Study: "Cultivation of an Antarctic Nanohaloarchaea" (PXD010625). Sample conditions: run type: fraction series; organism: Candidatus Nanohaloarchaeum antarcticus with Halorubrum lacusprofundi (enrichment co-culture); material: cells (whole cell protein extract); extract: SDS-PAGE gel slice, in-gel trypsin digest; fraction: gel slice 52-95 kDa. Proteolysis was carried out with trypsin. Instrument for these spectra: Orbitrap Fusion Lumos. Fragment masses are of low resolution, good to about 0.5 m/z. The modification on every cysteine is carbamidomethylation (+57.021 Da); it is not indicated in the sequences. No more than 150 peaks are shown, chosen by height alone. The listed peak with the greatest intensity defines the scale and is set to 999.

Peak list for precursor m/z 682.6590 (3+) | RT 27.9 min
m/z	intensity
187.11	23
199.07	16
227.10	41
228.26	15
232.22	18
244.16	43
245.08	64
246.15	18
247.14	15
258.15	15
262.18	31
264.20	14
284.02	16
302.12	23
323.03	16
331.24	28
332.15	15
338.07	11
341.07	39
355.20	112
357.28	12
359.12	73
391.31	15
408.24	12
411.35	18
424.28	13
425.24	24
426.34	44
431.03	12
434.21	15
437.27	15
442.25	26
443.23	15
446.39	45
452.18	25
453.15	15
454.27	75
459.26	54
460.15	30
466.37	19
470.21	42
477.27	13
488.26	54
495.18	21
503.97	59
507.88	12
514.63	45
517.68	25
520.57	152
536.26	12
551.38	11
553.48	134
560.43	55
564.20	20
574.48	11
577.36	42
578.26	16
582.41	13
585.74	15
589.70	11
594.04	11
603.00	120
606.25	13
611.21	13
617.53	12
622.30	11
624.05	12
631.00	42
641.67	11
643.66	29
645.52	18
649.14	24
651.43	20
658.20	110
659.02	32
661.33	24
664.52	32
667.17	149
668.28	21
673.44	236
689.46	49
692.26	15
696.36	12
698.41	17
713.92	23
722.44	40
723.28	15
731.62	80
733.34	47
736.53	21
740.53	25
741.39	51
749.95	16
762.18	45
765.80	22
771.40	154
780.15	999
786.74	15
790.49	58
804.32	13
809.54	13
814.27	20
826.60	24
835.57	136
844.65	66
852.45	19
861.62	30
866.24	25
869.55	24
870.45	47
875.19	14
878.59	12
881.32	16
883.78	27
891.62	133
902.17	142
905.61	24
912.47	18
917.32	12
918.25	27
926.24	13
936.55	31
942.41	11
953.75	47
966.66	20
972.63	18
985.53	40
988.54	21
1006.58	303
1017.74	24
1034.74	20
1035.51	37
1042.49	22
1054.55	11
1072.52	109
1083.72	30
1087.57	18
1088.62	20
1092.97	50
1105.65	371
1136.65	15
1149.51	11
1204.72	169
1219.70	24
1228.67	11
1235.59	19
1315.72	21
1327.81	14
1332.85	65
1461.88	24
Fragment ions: y3 (331.24), y4 (459.26), y5 (560.43), y6 (689.46), y7 (790.49), y8 (891.62), y9 (1006.58), y9++ (503.97), y10 (1105.65), y10++ (553.48), y11 (1204.72), y11++ (603.00), y12 (1332.85), y12++ (667.17), y13 (1461.88), y13++ (731.62), y14++ (780.15), y15++ (844.65), y16++ (902.17), b3 (244.16), b4 (359.12), b5 (488.26), b18++ (936.55), y9-H2O (988.54), y15-H2O++ (835.57), b5-H2O (470.21), y14+++ or b10++ (520.57), y14-NH3++ or y14-H2O++ (771.40)
Best candidate: GGEDEPEQVVDTTETKVGR
Match probability: 99%
Modified residues: none | Chemical formula: C83H136N24O36 | Share of listed intensity explained: 54% | Neutral mass: 2044.955 Da | Order taken from the database: G1-E3, V17-G18